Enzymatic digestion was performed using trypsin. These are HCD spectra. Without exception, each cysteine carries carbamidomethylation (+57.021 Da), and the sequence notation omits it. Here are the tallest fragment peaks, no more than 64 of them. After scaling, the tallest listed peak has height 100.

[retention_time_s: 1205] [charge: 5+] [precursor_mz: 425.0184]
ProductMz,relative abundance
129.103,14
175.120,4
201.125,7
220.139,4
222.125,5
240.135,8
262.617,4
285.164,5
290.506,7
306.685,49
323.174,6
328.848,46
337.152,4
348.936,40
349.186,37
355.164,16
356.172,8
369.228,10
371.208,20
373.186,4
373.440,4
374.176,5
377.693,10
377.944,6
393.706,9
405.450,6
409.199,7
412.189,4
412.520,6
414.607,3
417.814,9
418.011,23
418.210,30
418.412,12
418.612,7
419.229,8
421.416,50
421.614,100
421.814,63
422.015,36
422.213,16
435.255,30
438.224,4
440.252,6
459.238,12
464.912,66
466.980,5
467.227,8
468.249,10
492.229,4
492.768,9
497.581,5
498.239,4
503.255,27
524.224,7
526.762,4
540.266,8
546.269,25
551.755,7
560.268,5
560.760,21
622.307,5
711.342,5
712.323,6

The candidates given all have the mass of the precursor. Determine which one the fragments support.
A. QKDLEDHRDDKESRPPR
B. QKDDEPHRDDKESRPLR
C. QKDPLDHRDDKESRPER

QKDLEDHRDDKESRPPR, labeled A. Counting the matched b and y ions gives 13 for A, 2 for B and 3 for C.

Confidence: almost certain, 99%
Identified fragments:
y1: 175.12
b2-NH3: 240.14
y7+++: 290.51
y5++: 306.69
y8+++: 328.85
b3-NH3: 355.16
b6-H2O++: 356.17
y3: 369.23
y6++: 371.21
int. ESR: 373.19
int. DHR: 409.20
y10+++: 419.23
parent-H2O^5: 421.42
parent-NH3^5: 421.61
parent-NH3^5 isotope: 421.81
parent-NH3^5 2nd isotope: 422.02
parent-NH3^5 3rd isotope: 422.21
y7++: 435.26
y11+++: 464.91
b4-NH3: 468.25
y8++: 492.77
y12+++: 503.26
int. DHRD: 524.22
y13+++: 546.27
b9-H2O++: 560.27
b9-NH3++: 560.76
y15+++: 622.31
b6-H2O: 711.34
b6-NH3: 712.32